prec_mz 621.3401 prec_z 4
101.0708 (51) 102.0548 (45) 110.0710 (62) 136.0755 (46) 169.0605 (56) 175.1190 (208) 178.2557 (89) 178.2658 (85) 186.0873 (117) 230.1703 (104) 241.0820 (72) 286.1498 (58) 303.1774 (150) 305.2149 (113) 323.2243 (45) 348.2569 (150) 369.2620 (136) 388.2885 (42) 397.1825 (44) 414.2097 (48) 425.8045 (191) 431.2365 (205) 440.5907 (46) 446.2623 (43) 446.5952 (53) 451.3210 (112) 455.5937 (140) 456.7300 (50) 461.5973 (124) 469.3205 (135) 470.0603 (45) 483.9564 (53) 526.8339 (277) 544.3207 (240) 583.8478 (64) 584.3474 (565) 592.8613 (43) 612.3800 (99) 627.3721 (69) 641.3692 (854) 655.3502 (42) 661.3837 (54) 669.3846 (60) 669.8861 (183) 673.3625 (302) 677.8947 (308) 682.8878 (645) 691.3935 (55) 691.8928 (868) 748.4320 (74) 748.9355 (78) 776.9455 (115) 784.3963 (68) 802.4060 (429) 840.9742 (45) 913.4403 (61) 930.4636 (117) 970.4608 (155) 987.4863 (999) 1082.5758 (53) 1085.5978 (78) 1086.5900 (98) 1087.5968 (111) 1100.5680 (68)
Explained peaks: 175.1190 -> y(1) +R | 303.1774 -> y(2) +Q | 431.2365 -> y(3) +Q | 544.3207 -> y(4) +I | 673.3625 -> y(5) +E | 802.4060 -> y(6) +E | 930.4636 -> y(7) +Q | 987.4863 -> y(8) +G | 1100.5680 -> y(9) +I | 369.2620 -> b(1)^2+ +[TMTpro]-K[TMTpro] | 425.8045 -> b(2)^2+ +L | 469.3205 -> b(3)^2+ +S | 526.8339 -> b(4)^2+ +D | 584.3474 -> b(5)^2+ +D | 641.3692 -> b(6)^2+ +N | 691.8928 -> b(7)^2+ +T | 748.4320 -> b(8)^2+ +I | 776.9455 -> b(9)^2+ +G | 840.9742 -> b(10)^2+ +Q | 286.1498 -> y(2)-17 | 414.2097 -> y(3)-17 | 655.3502 -> y(5)-18 | 784.3963 -> y(6)-18 | 913.4403 -> y(7)-17 | 456.7300 -> y(7)-18^2+ | 970.4608 -> y(8)-17 | 682.8878 -> b(7)-18^2+ | 186.0873 -> int GQ | 101.0708 -> Imm-Q | 102.0548 -> Imm-E | 305.2149 -> whole tag | 748.9355 -> b(8)^2+ isotope
Sequence: [TMTpro]-K[TMTpro]LSDDNTIGQEEIQQR
Estimated confidence: very high
Modified residues: a TMTpro tag on the N-terminus and a TMTpro tag on K1; Calculated monoisotopic mass: 2481.3320 Da; Share of listed intensity explained: 74%; Backbone bonds with an ion: 15 of 15; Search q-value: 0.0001; From protein: Spectrin alpha chain, non-erythrocytic 1 (Sptan1, P16546); Location: 1829-1844

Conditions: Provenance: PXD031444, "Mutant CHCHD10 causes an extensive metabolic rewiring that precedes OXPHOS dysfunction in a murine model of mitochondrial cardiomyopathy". The specimen is from Mus musculus. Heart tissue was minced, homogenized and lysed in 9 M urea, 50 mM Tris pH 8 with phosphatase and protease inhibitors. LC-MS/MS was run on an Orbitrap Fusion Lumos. Sample details: material: heart. The proteins underwent trypsin digestion. Fragmentation: HCD; instrument: Orbitrap Fusion Lumos.